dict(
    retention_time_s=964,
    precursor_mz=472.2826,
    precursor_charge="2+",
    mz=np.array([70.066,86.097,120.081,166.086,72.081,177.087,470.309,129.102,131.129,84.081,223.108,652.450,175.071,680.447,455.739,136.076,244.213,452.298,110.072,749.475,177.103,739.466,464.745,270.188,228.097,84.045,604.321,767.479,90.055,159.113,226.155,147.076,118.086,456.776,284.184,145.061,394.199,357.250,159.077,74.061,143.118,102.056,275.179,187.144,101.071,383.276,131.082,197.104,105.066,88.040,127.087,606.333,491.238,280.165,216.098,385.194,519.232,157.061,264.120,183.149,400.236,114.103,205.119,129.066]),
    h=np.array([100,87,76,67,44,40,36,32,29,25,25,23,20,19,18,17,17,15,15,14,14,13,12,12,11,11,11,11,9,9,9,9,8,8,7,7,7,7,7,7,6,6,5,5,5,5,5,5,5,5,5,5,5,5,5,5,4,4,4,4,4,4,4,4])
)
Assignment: RLIAVADSV
Certainty: 40%
Not ruled out: none found
Neutral mass: 942.551 Da
Labelled peaks:
ion	m/z
imm(V)	72.081
imm(L/I)	86.097
imm(D)	88.040
y1+	118.086
y2+	205.119
b2+	270.188
b3+	383.276

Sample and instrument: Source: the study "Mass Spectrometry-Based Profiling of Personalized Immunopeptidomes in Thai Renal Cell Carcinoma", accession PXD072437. The material is from Homo sapiens. Experimental condition: material: kidney tumour tissue; clinical group: renal cell carcinoma; extract: HLA class I immunopeptides (W6/32 immunoprecipitation); fraction: 3. No protease was added before measurement. Spectra from Q Exactive HF.